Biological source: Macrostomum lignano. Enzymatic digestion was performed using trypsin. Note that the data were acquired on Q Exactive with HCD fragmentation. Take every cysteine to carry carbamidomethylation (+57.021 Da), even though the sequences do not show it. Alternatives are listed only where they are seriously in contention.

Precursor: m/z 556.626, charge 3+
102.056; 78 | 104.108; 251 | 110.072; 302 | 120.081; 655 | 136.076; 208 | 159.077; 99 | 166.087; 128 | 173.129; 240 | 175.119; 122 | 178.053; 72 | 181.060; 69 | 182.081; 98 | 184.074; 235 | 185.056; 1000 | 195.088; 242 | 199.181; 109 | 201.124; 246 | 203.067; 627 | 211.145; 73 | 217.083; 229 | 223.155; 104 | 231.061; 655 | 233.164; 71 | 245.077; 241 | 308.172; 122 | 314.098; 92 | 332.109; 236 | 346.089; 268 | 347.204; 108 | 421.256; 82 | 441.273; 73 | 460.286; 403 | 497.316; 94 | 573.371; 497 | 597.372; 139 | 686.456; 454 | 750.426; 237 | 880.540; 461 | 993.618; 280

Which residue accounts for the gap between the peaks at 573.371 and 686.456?
A residue mass of 113.084, that of leucine or isoleucine (L/I), matches the observed gap of 113.085.

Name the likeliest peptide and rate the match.
DDDESLLGHLILTAR (prob. 99%)

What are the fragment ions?
231.061 b2; 203.067 a2; 573.371 y5; 880.540 y8; 686.456 y6; 460.286 y4; 110.072 imm. H; 993.618 y9; 346.089 b3; 201.124 int. SL; 195.088 int. GH; 245.077 int. DE; 173.129 int. SL-CO; 332.109 int. DES; 217.083 int. ES; 597.372 y11++; 308.172 int. LGH; 175.119 y1; 347.204 y3; 497.316 y9++; 314.098 int. DES-H2O; 421.256 int. LLGH; 102.056 imm. E